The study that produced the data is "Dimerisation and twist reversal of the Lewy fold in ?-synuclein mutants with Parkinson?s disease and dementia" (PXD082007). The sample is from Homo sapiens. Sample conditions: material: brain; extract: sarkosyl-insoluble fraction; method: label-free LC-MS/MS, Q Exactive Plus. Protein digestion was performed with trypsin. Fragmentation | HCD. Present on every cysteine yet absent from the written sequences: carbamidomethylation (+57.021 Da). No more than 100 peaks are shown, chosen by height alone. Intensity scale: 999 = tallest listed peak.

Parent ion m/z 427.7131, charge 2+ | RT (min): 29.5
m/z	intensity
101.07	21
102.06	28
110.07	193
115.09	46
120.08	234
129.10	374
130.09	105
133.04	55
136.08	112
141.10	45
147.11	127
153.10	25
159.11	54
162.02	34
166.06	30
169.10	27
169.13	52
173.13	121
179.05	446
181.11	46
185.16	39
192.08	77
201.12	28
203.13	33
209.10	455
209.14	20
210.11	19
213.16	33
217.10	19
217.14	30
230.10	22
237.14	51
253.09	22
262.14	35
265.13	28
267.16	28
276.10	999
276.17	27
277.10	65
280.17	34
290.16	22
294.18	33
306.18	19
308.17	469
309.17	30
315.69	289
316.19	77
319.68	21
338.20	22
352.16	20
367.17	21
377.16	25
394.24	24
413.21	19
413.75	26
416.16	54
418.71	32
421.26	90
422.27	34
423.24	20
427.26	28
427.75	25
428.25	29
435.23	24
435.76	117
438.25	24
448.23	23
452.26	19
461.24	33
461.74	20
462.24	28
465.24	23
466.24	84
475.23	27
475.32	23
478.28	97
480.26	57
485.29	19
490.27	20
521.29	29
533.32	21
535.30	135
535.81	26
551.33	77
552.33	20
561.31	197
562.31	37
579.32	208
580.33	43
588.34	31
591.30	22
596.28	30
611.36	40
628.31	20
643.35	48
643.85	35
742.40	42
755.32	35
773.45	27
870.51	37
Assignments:
  276.10 y2
  308.17 b3
  209.10 b2
  179.05 y1
  579.32 b6
  561.31 b6-H2O
  110.07 imm. H
  478.28 b5
  421.26 b4
  551.33 a6
  277.10 y2 iso1
  133.04 imm. C(cam)
  416.16 y4-H2O
  237.14 internal HV
  181.11 a2
  580.33 b6 iso1
  185.16 internal VI-CO
  562.31 b6-H2O iso1
  280.17 a3
  213.16 internal VI
  418.71 precursor-H2O^2
  309.17 b3 iso1
  290.16 b6^2
  209.14 internal HV-CO
  552.33 a6 iso1
  628.31 y6-H2O
  210.11 b2 iso1
Rank 1: AHVIGTPC (high)
Mods: only the fixed ones | Molecular formula: C36H59N11O11S | Monoisotopic mass: 853.4116 Da | Explained intensity: 52% | Backbone bonds with an ion: 6 of 7 | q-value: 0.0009 | Species: Homo sapiens | Peptide ends: one end was not made by the enzyme